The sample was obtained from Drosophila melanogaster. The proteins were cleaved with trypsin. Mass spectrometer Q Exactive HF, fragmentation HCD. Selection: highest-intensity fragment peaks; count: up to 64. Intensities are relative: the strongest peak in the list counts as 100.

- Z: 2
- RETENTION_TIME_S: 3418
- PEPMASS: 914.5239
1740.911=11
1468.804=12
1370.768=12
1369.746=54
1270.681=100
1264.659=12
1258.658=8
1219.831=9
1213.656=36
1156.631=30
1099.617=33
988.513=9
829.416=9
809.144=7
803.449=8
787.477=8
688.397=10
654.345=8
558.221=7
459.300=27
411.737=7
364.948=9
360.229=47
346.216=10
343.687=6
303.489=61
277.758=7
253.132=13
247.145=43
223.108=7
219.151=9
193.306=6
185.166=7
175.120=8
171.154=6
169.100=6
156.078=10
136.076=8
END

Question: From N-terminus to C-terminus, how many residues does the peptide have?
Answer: 19 residues.

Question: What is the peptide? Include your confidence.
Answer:
1. VFIVVGGGPSGAVAVETIR (99%)

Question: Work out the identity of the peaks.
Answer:
| m/z | ion |
|---|---|
| 1270.681 | y14 |
| 1369.746 | y15 |
| 360.229 | b3 |
| 247.145 | b2 |
| 1213.656 | y13 |
| 1099.617 | y11 |
| 1156.631 | y12 |
| 459.300 | b4 |
| 1468.804 | y16 |
| 688.397 | y6 |
| 219.151 | a2 |
| 787.477 | y7 |
| 175.120 | y1 |

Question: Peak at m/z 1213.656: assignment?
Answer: What appears at m/z 1213.656 is y13, namely the last 13 residues (GGPSGAVAVETIR), charge 1+.

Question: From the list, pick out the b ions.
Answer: b2, b3 and b4.

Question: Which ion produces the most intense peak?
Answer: m/z 1270.681: y14, the last 14 residues (GGGPSGAVAVETIR), charge 1+.